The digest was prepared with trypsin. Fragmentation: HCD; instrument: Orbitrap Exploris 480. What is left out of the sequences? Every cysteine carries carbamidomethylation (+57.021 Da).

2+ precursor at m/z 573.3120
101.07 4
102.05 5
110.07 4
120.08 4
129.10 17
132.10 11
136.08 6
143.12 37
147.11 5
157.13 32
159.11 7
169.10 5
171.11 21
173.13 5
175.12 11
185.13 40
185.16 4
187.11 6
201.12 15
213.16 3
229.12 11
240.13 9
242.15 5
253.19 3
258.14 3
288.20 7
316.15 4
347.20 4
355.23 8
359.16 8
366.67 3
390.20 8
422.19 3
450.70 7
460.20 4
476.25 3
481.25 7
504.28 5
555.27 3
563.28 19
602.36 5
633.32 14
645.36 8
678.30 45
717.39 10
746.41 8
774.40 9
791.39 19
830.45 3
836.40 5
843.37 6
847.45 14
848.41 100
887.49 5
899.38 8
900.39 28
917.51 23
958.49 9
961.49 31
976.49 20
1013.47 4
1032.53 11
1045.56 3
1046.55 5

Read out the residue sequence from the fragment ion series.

Precursor m/z 573.3120, charge 2+, neutral mass 1144.609 Da.

y-ion series, C-terminus onward, starting at 19.018 (water plus a proton):
y1 175.12: +156.10 = R
y3 347.20: +172.08 = a gap, perhaps A + T
y4 476.25: +129.05 = E
y5 563.28: +87.03 = S
y6 678.30: +115.02 = D
y7 791.39: +113.09 = L/I
y8 848.41: +57.02 = G
y9 961.49: +113.08 = L/I
y10 1032.53: +71.04 = A
Delta mass, final y ion to intact peptide (MH+): 113.09 = L/I

b series from the N-terminal end, starting value H+ (1.007):
b2 185.13: +184.12 = a gap, perhaps A + L/I
b4 355.23: +170.10 = a gap, perhaps A + V, or G + L/I

Partial sequence: LALGLDSE<gap 172.08>R. L stands for leucine or isoleucine, which have the same mass.

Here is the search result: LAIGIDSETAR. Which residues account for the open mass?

TA weighs 172.085, for the gap of 172.08.
Calculated mass 1144.609 Da; observed 1144.609 Da.

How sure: 0.99
Interpreted peaks: 102.05 immonium E, 157.13 a(2), 175.12 y(1), 185.13 b(2), 201.12 int(ID-CO), 229.12 int(ID), 242.15 int(AIG), 316.15 int(IDS), 347.20 y(3), 355.23 b(4), 476.25 y(4), 481.25 y(9)^2, 563.28 y(5), 678.30 y(6), 791.39 y(7), 848.41 y(8), 961.49 y(9), 1032.53 y(10)
Further peaks fit a co-eluting peptide: AVETLEDTLR, charge 2, m/z 573.80; its peaks: 171.11 b(2), 288.20 y(2), 504.28 y(4), 633.32 y(5), 746.41 y(6), 847.45 y(7), 976.49 y(8)